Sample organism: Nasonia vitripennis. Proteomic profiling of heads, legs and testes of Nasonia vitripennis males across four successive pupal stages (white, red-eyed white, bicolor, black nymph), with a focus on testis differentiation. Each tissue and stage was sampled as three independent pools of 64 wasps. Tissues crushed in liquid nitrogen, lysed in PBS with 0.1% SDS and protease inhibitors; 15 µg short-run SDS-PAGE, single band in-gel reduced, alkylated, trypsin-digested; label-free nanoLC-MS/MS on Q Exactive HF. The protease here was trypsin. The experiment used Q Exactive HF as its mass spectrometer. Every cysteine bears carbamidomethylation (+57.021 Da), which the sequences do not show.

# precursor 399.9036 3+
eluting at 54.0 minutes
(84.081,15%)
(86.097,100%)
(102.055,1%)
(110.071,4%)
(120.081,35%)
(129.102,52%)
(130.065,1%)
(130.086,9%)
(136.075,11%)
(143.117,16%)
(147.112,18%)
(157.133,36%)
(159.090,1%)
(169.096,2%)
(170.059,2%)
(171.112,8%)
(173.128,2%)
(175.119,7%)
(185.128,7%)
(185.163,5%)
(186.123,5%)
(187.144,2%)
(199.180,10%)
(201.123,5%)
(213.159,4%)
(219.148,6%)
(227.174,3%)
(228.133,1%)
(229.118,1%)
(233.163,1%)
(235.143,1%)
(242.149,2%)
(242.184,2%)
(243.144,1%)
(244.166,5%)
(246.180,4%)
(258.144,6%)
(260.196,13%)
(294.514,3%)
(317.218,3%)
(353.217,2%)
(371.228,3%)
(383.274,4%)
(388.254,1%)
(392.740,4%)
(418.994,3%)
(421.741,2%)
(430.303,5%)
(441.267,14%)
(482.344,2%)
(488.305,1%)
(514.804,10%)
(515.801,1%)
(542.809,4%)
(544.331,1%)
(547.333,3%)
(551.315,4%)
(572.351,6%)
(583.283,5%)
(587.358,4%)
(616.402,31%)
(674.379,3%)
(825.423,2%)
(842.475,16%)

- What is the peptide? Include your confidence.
  IGGKPAWLDLK
Chance of being right: 99%

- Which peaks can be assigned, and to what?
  [(84.08, "immonium K-NH3"), (86.10, "immonium L/I"), (129.10, "y1-H2O"), (130.09, "y1-NH3"), (143.12, "a2"), (147.11, "y1"), (159.09, "immonium W"), (171.11, "b2"), (228.13, "b3"), (242.18, "y2-H2O"), (243.14, "internal GGK"), (260.20, "y2"), (421.74, "y7 2+"), (488.31, "y4"), (542.81, "y10 2+"), (583.28, "internal PAWLD"), (674.38, "y5"), (842.48, "y7")]